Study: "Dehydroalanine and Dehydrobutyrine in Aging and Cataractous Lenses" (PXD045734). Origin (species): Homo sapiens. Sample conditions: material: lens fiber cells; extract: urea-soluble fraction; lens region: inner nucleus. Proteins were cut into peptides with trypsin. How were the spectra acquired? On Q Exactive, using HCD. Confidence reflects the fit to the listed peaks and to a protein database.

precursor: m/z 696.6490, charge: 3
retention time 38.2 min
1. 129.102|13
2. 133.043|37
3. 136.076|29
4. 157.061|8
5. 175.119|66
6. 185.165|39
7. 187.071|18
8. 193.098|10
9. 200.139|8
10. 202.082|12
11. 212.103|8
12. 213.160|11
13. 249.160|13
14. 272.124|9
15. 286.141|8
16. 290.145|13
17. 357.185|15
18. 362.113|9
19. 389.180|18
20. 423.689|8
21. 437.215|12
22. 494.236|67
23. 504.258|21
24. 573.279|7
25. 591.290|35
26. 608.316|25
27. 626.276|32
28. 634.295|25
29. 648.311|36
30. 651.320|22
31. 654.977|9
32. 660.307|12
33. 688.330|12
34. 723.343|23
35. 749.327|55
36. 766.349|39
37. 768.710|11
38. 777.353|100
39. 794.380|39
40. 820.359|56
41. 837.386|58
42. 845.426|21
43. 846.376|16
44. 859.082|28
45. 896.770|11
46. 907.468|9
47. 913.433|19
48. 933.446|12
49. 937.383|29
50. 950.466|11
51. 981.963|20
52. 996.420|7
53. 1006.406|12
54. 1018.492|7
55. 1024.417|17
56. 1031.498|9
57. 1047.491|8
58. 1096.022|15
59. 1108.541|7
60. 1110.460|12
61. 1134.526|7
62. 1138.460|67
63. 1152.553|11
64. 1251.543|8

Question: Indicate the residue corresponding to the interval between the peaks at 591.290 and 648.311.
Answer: The interval measures 57.021 and matches glycine (G), residue mass 57.021.

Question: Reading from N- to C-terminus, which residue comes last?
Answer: Arginine (R)

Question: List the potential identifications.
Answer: RAEFSGEC[Carbamidomethyl]SNLADR[Deamidated]GFDR, probability 0.90

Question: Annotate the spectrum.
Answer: b_7 = 777.353, b_10 = 1138.460, y_4 = 494.236, y_1 = 175.119, y_7 = 837.386, y_7-NH3 = 820.359, y_13²⁺ = 749.327, y_6 = 766.349, imm C(cam) = 133.043, b_6 = 648.311, b_5 = 591.290, b_11²⁺ = 626.276, b_8 = 937.383, y_5-NH3 = 634.295, y_5 = 651.320, b_4 = 504.258, int. GE = 187.071, b_7²⁺ = 389.180, b_9 = 1024.417, b_3 = 357.185, y_2 = 290.145, b_9-H2O = 1006.406, y_8-NH3 = 933.446, a_10 = 1110.460, y_3 = 437.215, int. SN = 202.082, y_8 = 950.466, int. C[Carbamidomethyl]SN = 362.113, b_11 = 1251.543, y_9-NH3 = 1047.491, b_5-H2O = 573.279, y_10-NH3 = 1134.526, a_9 = 996.420

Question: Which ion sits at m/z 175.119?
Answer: The peak at m/z 175.119 is the ion y_1, which here means the last residue (R), charge 1+.

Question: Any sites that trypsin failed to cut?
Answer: Missed cleavage count: 1; located after R1.

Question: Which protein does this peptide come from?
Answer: Beta-crystallin B1 (CRYBB1, P53674), residues 73 to 90.

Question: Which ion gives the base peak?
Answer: m/z 777.353 represents b_7, namely the first 7 residues (RAEFSGE), charge 1+.